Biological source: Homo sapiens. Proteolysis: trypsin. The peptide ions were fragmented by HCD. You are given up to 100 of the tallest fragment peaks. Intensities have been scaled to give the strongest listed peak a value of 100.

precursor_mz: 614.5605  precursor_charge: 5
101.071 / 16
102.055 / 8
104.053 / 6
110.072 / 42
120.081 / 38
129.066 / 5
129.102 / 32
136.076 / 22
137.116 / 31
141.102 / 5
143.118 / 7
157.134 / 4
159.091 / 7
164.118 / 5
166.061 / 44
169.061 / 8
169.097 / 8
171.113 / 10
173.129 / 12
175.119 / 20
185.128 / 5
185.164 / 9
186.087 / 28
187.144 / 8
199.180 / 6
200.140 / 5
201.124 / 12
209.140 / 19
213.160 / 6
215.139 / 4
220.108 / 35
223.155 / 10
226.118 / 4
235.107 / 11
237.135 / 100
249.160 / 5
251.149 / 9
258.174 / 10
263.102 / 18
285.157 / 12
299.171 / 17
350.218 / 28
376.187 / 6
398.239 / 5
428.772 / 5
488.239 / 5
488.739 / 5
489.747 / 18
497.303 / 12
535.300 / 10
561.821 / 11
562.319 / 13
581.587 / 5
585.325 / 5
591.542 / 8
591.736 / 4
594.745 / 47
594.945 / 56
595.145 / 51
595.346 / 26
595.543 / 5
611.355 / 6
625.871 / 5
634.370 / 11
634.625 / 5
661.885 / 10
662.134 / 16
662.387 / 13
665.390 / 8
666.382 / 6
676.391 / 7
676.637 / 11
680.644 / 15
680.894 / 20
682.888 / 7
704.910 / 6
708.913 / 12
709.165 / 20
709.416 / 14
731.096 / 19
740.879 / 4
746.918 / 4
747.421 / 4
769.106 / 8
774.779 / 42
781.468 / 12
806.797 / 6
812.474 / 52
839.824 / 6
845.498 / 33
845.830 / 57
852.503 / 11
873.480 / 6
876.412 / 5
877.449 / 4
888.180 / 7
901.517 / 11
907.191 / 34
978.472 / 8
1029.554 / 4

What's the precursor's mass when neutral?
Computed: 3067.766 Da. Method: (m/z − 1.00728) × 5.

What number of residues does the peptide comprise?
The peptide has 26 residues.

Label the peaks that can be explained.
175.12 y1; 258.17 y4++; 428.77 y7++; 497.30 y8++; 561.82 y9++; 625.87 y10++; 682.89 y11++; 746.92 y12++; 731.10 y18+++; 774.78 y19+++; 812.47 y20+++; 845.50 y21+++; 888.18 y22+++; 907.19 y23+++; 594.75 y25^5; 237.14 b2; 350.22 b3; 535.30 b5; 634.37 b6; 901.52 b16-NH3++; 209.14 a2; 285.16 internal GQV; 299.17 internal IGQ; 398.24 internal IGQV; 101.07 Q immonium; 102.06 E immonium; 104.05 M immonium; 110.07 H immonium; 562.32 y9++ isotope; 594.95 y25^5 isotope; 595.15 y25^5 2nd isotope; 595.35 y25^5 3rd isotope; 747.42 y12++ isotope; 845.83 y21+++ isotope

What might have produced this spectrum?
1. VHIGQVIMSIRTKLQNKEHVIEALRR [99%]